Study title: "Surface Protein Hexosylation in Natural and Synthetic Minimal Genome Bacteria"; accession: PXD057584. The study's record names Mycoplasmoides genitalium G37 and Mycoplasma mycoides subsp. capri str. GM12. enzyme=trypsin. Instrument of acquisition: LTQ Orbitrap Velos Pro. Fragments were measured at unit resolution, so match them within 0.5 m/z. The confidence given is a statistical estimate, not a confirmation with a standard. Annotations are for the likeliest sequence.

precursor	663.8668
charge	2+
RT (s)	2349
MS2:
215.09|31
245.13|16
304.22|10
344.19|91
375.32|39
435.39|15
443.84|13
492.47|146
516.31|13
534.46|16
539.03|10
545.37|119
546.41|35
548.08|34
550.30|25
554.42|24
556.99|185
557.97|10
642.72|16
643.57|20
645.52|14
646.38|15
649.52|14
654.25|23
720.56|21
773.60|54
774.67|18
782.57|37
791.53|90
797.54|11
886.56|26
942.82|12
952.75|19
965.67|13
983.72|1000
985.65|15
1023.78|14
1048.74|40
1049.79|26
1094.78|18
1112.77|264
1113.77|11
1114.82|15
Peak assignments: 375.32 [y3 +AER] | 545.37 [y5 +GL] | 773.60 [y7 +LD] | 886.56 [y8 +I] | 983.72 [y9 +P] | 492.47 [y9++] | 1112.77 [y10 +E] | 556.99 [y10++] | 215.09 [b2 +TI] | 344.19 [b3 +E] | 554.42 [b5 +PI] | 782.57 [b7 +LD] | 548.08 [y10-H2O++] | 546.41 [y5 isotope] | 774.67 [y7 isotope] | 1113.77 [y10 isotope]
Match: TIEPILDGLAER (99%)
Modifications: none
Precursor mass error: -0.0 ppm
Bond coverage: 6 of 11
Measured neutral mass: 1325.719 Da